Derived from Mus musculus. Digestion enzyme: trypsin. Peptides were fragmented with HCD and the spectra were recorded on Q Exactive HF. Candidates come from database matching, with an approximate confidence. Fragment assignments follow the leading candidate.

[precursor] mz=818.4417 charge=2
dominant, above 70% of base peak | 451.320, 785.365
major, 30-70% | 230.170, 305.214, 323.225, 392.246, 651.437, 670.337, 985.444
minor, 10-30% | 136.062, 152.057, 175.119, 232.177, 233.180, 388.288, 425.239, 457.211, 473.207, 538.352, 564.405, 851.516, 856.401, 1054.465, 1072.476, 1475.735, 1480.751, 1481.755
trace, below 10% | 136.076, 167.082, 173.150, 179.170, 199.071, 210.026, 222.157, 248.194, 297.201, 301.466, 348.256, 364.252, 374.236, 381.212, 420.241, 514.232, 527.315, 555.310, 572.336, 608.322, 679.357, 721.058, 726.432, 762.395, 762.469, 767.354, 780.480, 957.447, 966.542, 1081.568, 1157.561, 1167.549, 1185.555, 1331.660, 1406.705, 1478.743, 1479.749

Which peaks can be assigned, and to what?
mz,ion
136.076,Imm-Y
305.214,cleaved tag
364.252,a1
392.246,b1
451.320,y1
527.315,a2
555.310,b2
564.405,y2
651.437,y3
670.337,b3
762.469,y4-18
767.354,b4-18
780.480,y4
785.365,b4
851.516,y5
856.401,b5
957.447,a6
966.542,y6
985.444,b6
1054.465,b7-18
1072.476,b7
1081.568,y7
1157.561,a8
1167.549,b8-18
1185.555,b8

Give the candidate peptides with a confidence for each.
(tmtpro)-SYDDAESLK(tmtpro)
Probability correct: 99%

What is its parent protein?
DNA topoisomerase 2-beta (Top2b, Q64511), residues 530 to 538.

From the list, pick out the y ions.
y1, y2, y3, y4, y5, y6 and y7.